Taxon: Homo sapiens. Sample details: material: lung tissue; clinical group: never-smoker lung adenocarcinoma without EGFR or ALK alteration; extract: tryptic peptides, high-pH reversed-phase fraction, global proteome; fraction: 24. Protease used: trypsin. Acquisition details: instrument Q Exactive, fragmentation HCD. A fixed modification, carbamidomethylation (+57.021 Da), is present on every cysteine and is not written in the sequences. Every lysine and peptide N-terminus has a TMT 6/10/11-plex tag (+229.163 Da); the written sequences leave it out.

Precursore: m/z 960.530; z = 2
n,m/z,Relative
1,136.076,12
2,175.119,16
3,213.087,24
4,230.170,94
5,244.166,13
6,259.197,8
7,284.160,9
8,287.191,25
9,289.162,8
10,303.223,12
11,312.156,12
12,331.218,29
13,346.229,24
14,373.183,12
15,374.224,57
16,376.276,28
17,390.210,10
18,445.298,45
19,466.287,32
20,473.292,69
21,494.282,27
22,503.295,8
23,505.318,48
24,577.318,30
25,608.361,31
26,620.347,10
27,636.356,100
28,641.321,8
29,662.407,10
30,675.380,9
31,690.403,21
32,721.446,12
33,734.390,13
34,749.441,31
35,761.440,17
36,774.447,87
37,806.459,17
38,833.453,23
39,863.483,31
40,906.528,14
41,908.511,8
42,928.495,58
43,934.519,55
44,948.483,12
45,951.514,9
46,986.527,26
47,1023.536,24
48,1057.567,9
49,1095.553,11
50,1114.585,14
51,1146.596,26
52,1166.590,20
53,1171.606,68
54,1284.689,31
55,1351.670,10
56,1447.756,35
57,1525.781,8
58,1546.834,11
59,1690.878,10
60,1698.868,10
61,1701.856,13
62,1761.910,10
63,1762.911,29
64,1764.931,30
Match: GSVYIGGAPDVATLTGGR
Match probability: 0.90
PTMs: only the fixed ones
Molecular formula: C81[13C]4H139N22[15N]O27
Intensity explained: 64%
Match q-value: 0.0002
Protein's organism: Homo sapiens
Observed mass: 1919.045 Da
Peak labels: 175.12: y1; 289.16: y3; 390.21: y4; 503.30: y5; 675.38: y7; 774.45: y8; 986.53: y10; 1057.57: y11; 1114.59: y12; 1171.61: y13; 1284.69: y14; 1447.76: y15; 1546.83: y16; 287.19: b1; 374.22: b2; 473.29: b3; 636.36: b4; 749.44: b5; 806.46: b6; 863.48: b7; 934.52: b8; 1146.60: b10; 373.18: y4-NH3; 259.20: a1; 346.23: a2; 445.30: a3; 608.36: a4; 721.45: a5; 906.53: a8; 951.51: precursor-H2O 2+; 213.09: internal-PD; 312.16: internal-PDV; 136.08: imm Y; 230.17: whole tag
Probably mixed in: TYM(ox)LAFDVNDEK (2+), giving 376.28: y1; 494.28: b2; 505.32: y2; 620.35: y3; 641.32: b3; 734.39: y4; 833.45: y5; 948.48: y6; 1095.55: y7; 1166.59: y8